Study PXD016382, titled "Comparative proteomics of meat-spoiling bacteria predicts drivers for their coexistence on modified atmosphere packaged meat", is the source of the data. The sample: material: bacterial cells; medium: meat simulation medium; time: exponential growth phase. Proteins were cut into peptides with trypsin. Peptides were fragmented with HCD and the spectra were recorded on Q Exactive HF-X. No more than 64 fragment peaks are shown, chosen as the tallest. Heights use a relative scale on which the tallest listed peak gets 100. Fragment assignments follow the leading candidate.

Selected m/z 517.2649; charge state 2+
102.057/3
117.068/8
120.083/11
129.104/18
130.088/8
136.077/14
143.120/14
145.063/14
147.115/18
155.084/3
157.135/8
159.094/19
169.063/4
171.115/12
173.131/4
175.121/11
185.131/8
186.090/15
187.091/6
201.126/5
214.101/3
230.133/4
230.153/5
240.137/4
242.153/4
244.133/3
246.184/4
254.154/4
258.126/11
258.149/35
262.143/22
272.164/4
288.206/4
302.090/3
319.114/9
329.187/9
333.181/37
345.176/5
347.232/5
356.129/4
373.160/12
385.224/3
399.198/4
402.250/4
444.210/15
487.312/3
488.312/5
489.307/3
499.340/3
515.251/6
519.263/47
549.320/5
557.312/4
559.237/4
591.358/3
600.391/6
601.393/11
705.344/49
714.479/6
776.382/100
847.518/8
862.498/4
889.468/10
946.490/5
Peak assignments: a(2) at 117.068; y(1)-H2O at 129.104; y(1)-NH3 at 130.088; int GI-CO at 143.120; b(2) at 145.063; y(1) at 147.115; int IA-CO at 157.135; W immonium at 159.094; int GI at 171.115; int IA at 185.131; int AW-CO at 230.133; a(3) at 230.153; b(3)-H2O at 240.137; int GIA at 242.153; y(2)-H2O at 244.133; int AW at 258.126; b(3) at 258.149; y(2) at 262.143; b(4) at 329.187; y(3) at 333.181; int AWW at 444.210; y(4) at 519.263; int WWAD at 559.237; y(5) at 705.344; y(6) at 776.382; y(7) at 889.468; y(8) at 946.490
Candidate peptides: {"SGIAWWADK": "near certain"}
PTMs: none
Formula: C49H68N12O13
Error: +12.0 ppm
Share of listed intensity explained: 70%
Stretches of unproven order: none